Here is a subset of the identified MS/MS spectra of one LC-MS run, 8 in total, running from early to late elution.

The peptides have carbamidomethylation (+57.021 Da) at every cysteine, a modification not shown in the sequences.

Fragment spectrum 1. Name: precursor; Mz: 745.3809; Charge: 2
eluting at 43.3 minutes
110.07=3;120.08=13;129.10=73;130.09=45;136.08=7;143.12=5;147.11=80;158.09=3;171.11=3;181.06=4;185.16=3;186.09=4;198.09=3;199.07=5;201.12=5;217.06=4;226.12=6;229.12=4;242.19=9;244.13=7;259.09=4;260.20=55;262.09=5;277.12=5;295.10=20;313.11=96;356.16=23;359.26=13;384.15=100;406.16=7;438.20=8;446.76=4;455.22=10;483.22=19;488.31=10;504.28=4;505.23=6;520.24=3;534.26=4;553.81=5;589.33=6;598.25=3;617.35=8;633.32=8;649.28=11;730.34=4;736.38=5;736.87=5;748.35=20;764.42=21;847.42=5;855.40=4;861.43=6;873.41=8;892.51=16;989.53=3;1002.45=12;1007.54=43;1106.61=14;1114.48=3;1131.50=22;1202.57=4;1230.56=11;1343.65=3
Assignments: 147.11 -> y1 | 260.20 -> y2 | 359.26 -> y3 | 488.31 -> y4 | 617.35 -> y5 | 764.42 -> y6 | 892.51 -> y7 | 446.76 -> y7^2 | 1007.54 -> y8 | 504.28 -> y8^2 | 1106.61 -> y9 | 553.81 -> y9^2 | 589.33 -> y10^2 | 199.07 -> b2 | 313.11 -> b3 | 384.15 -> b4 | 483.22 -> b5 | 598.25 -> b6 | 873.41 -> b8 | 1002.45 -> b9 | 1131.50 -> b10 | 1230.56 -> b11 | 1343.65 -> b12 | 129.10 -> y1-18 | 130.09 -> y1-17 | 242.19 -> y2-18 | 989.53 -> y8-18 | 181.06 -> b2-18 | 295.10 -> b3-18 | 855.40 -> b8-18 | 1114.48 -> b10-17 | 356.16 -> a4 | 455.22 -> a5 | 1202.57 -> a11 | 736.38 -> parent-18^2 | 736.87 -> parent-17^2 | 143.12 -> internal AV-28 | 158.09 -> internal NA-28 | 171.11 -> internal AV | 186.09 -> internal NA | 201.12 -> internal EV-28 | 229.12 -> internal EV | 244.13 -> internal DK | 259.09 -> internal EE | 277.12 -> internal FE | 406.16 -> internal FEE | 505.23 -> internal FEEV | 520.24 -> internal DKFE | 534.26 -> internal KFEE | 120.08 -> imm(F)
Best match: (-17.03)-QSNAVDKFEEVLK
Match confidence: secure

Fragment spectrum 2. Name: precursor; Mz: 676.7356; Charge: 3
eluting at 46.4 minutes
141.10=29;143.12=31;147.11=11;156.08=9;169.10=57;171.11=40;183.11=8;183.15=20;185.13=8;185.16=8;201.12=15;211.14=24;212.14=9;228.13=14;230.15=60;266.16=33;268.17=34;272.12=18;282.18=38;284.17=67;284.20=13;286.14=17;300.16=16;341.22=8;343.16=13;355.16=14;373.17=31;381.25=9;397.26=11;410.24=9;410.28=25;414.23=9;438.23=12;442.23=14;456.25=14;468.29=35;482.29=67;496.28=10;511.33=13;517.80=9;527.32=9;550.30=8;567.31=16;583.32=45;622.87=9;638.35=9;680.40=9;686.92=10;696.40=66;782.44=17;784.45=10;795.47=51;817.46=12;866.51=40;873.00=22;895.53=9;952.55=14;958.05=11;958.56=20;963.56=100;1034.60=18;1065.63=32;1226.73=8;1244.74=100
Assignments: 147.11 -> y1 | 284.17 -> y2 | 397.26 -> y3 | 468.29 -> y4 | 583.32 -> y5 | 696.40 -> y6 | 795.47 -> y7 | 866.51 -> y8 | 963.56 -> y9 | 482.29 -> y9^2 | 1034.60 -> y10 | 517.80 -> y10^2 | 1244.74 -> y12 | 622.87 -> y12^2 | 686.92 -> y13^2 | 958.05 -> y19^2 | 171.11 -> b2 | 284.20 -> b3 | 341.22 -> b4 | 456.25 -> b5 | 784.45 -> b8 | 1065.63 -> b11 | 266.16 -> y2-18 | 1226.73 -> y12-18 | 438.23 -> b5-18 | 638.35 -> b7-18 | 143.12 -> a2 | 141.10 -> internal AP-28 | 169.10 -> internal AP | 183.11 -> internal VT-18 | 183.15 -> internal PL-28 | 185.13 -> internal LA | 201.12 -> internal VT | 211.14 -> internal PL | 212.14 -> internal TK-18 | 228.13 -> internal GIG | 230.15 -> internal TK | 268.17 -> internal PAV | 272.12 -> internal GDV | 282.18 -> internal PLA | 286.14 -> internal IGD | 300.16 -> internal IDA | 343.16 -> internal GIGD | 373.17 -> internal GDVT | 381.25 -> internal PAVI | 410.28 -> internal KPLA | 496.28 -> internal PAVID | 567.31 -> internal PAVIDA | 958.56 -> y19^2 iso1
Best match: LGIGDVTKPLAPAVIDALHK
Match confidence: secure

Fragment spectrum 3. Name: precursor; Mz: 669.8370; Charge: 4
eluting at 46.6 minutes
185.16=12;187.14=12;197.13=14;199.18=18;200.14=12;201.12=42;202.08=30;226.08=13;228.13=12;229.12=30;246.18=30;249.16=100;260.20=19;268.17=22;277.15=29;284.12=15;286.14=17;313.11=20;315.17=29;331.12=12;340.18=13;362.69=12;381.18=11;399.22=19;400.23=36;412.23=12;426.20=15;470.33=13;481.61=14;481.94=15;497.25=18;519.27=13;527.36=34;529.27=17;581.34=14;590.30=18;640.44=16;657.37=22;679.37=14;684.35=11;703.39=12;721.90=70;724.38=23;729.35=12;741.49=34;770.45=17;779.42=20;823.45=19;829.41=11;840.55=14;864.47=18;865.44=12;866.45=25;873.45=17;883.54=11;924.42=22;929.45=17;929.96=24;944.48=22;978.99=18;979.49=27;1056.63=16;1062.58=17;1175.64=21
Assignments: 246.18 -> y2 | 679.37 -> y12^2 | 829.41 -> y15^2 | 929.45 -> y17^2 | 978.99 -> y18^2 | 277.15 -> b2 | 249.16 -> a2 | 929.96 -> y17^2 iso1 | 979.49 -> y18^2 iso1
Best match: YIENSIVEAANDLKAEAIM(+15.99)HSDVK
Match confidence: probable

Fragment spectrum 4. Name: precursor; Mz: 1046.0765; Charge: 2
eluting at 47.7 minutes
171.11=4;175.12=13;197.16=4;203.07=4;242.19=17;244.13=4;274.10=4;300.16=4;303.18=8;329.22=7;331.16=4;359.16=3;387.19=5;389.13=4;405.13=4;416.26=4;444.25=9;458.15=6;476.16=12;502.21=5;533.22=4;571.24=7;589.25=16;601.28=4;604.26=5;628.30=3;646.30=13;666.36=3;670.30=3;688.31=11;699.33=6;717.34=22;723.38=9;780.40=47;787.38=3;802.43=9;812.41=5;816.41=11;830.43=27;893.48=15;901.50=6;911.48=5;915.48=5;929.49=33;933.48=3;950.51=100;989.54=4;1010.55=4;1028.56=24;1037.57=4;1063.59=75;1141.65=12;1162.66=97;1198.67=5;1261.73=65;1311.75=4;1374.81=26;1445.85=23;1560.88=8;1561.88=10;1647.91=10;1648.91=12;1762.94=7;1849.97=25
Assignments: 175.12 -> y1 | 303.18 -> y3 | 416.26 -> y4 | 666.36 -> y6 | 723.38 -> y7 | 780.40 -> y8 | 893.48 -> y9 | 950.51 -> y10 | 1063.59 -> y11 | 1162.66 -> y12 | 1261.73 -> y13 | 1374.81 -> y14 | 1445.85 -> y15 | 1560.88 -> y16 | 1647.91 -> y17 | 1762.94 -> y18 | 1849.97 -> y19 | 989.54 -> y20^2 | 242.19 -> b2 | 329.22 -> b3 | 444.25 -> b4 | 646.30 -> b6 | 717.34 -> b7 | 830.43 -> b8 | 929.49 -> b9 | 1028.56 -> b10 | 1141.65 -> b11 | 1198.67 -> b12 | 1311.75 -> b13 | 933.48 -> y10-17 | 628.30 -> b6-18 | 699.33 -> b7-18 | 812.41 -> b8-18 | 911.48 -> b9-18 | 1010.55 -> b10-18 | 802.43 -> a8 | 901.50 -> a9 | 1037.57 -> parent-17^2 | 171.11 -> internal IG | 203.07 -> internal SD | 274.10 -> internal SDA | 300.16 -> internal DAL | 331.16 -> internal KSD | 387.19 -> internal SDAL | 389.13 -> internal DSDA | 405.13 -> internal SDSD | 1561.88 -> y16 iso1 | 1648.91 -> y17 iso1
Best match: IKSDSDALVVIGIGGSYLGAR
Match confidence: secure

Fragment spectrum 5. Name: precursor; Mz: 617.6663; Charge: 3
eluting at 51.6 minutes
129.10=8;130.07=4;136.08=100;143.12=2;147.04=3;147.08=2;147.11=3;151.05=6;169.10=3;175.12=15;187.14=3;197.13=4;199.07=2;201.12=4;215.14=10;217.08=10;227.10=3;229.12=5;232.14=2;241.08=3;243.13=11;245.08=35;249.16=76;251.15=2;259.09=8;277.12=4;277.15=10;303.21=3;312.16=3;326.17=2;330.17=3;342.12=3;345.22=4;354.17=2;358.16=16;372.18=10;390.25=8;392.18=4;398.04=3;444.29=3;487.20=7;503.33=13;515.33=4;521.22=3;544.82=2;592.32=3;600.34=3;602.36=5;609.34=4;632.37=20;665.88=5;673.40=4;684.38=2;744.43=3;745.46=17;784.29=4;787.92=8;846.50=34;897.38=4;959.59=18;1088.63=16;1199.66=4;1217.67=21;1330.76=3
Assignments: 175.12 -> y1 | 303.21 -> y2 | 390.25 -> y3 | 503.33 -> y4 | 632.37 -> y5 | 745.46 -> y6 | 846.50 -> y7 | 959.59 -> y8 | 1088.63 -> y9 | 544.82 -> y9^2 | 1217.67 -> y10 | 609.34 -> y10^2 | 1330.76 -> y11 | 665.88 -> y11^2 | 787.92 -> y13^2 | 277.15 -> b2 | 392.18 -> b3 | 521.22 -> b4 | 1199.66 -> y10-18 | 600.34 -> y10-18^2 | 249.16 -> a2 | 187.14 -> internal LT-28 | 197.13 -> internal LT-18 | 201.12 -> internal LS | 215.14 -> internal LT | 217.08 -> internal DE-28 | 229.12 -> internal ID | 241.08 -> internal EE-18 | 243.13 -> internal EI | 245.08 -> internal DE | 259.09 -> internal EE | 312.16 -> internal ELS-18 | 330.17 -> internal ELS | 354.17 -> internal EIE-18 | 358.16 -> internal IDE | 372.18 -> internal EIE | 487.20 -> internal DEIE | 136.08 -> imm(Y)
Best match: YIDEIEELTIELSKR
Match confidence: secure

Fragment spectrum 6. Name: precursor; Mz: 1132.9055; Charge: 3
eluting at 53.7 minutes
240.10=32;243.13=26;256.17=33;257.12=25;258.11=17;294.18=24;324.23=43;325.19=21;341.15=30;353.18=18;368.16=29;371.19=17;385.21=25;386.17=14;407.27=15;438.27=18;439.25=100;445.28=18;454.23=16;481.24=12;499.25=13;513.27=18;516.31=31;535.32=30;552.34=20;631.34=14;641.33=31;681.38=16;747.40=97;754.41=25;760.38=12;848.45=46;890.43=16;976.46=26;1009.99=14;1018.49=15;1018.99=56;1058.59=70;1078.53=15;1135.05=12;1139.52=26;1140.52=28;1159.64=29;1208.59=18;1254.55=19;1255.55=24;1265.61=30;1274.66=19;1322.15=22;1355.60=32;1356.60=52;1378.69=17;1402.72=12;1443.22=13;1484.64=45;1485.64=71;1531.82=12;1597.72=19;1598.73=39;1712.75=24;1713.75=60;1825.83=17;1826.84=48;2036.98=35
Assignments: 294.18 -> y2 | 407.27 -> y3 | 535.32 -> y4 | 747.40 -> y6 | 848.45 -> y7 | 1058.59 -> y9 | 1159.64 -> y10 | 1274.66 -> y11 | 1402.72 -> y12 | 1135.05 -> y20^2 | 1208.59 -> y21^2 | 1265.61 -> y22^2 | 1322.15 -> y23^2 | 1378.69 -> y24^2 | 256.17 -> b3 | 385.21 -> b4 | 513.27 -> b5 | 641.33 -> b6 | 754.41 -> b7 | 341.15 -> internal PDQ | 353.18 -> internal IEQ-18 | 368.16 -> internal EQQ-18 | 371.19 -> internal IEQ | 386.17 -> internal EQQ | 454.23 -> internal PDQL | 499.25 -> internal IEQQ
Best match: AAIEQQLLNFNGSYSTEKQDTPITPDQLFK
Match confidence: secure

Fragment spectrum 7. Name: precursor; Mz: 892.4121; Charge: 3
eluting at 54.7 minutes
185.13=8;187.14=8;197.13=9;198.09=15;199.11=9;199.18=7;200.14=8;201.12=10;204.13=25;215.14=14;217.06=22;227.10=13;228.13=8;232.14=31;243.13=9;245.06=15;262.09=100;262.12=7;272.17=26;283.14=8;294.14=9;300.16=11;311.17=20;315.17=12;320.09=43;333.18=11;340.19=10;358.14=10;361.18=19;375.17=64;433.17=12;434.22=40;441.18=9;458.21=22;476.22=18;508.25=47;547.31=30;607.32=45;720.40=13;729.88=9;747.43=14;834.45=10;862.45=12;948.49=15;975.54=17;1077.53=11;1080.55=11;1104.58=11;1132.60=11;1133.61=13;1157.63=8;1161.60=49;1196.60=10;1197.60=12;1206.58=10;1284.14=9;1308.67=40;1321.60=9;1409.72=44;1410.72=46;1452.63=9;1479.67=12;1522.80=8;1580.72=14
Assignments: 232.14 -> y2 | 361.18 -> y3 | 508.25 -> y4 | 607.32 -> y5 | 720.40 -> y6 | 834.45 -> y7 | 948.49 -> y8 | 1077.53 -> y9 | 1206.58 -> y10 | 1321.60 -> y11 | 1479.67 -> y13 | 1580.72 -> y14 | 320.09 -> b3 | 433.17 -> b4 | 300.16 -> internal EAV
Best match: DGM(+15.99)LYSIEAVTGTDEENNIVFEGR
Match confidence: secure

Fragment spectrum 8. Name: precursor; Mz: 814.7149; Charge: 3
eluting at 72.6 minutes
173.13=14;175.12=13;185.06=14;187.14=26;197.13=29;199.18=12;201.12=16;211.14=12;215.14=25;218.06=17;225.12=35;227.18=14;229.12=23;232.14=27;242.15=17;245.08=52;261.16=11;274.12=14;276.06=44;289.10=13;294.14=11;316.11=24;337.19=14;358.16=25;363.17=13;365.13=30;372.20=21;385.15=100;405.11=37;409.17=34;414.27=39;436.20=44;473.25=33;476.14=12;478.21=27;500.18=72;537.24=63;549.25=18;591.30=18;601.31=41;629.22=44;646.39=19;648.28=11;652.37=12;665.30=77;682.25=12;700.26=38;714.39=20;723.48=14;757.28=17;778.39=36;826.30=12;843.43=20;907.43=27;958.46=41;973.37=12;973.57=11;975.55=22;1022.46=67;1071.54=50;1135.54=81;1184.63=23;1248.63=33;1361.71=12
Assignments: 175.12 -> y1 | 232.14 -> y2 | 436.20 -> y4 | 537.24 -> y5 | 665.30 -> y6 | 778.39 -> y7 | 907.43 -> y8 | 1022.46 -> y9 | 1135.54 -> y10 | 1248.63 -> y11 | 1361.71 -> y12 | 242.15 -> b2 | 372.20 -> y4-64 | 473.25 -> y5-64 | 601.31 -> y6-64 | 648.28 -> y6-17 | 714.39 -> y7-64 | 843.43 -> y8-64 | 958.46 -> y9-64 | 1071.54 -> y10-64 | 1184.63 -> y11-64 | 225.12 -> b2-17 | 385.15 -> b3-17 | 500.18 -> b4-17 | 629.22 -> b5-17 | 700.26 -> b6-17 | 757.28 -> b7-17 | 199.18 -> internal LI-28 | 201.12 -> internal LD-28 | 218.06 -> internal GC | 227.18 -> internal LI | 229.12 -> internal LD | 245.08 -> internal DE | 261.16 -> internal FL | 276.06 -> internal CD | 289.10 -> internal AGC | 316.11 -> internal DEA | 358.16 -> internal LDE | 365.13 -> internal GCF | 405.11 -> internal CDE | 476.14 -> internal CDEA | 478.21 -> internal GCFL
Best match: QLCDEAGCFLILDEIQTGM(+15.99)GR
Match confidence: secure

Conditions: Conditions of this sample: organism: SEM1b microbial consortium (Ruminiclostridium thermocellum, Coprothermobacter proteolyticus, Methanothermobacter thermautotrophicus and others); material: cells from culture; medium: spruce cellulose medium; time: 23 h. The digesting enzyme was trypsin. Mass spectrometer: Q Exactive. Fragmentation method: HCD.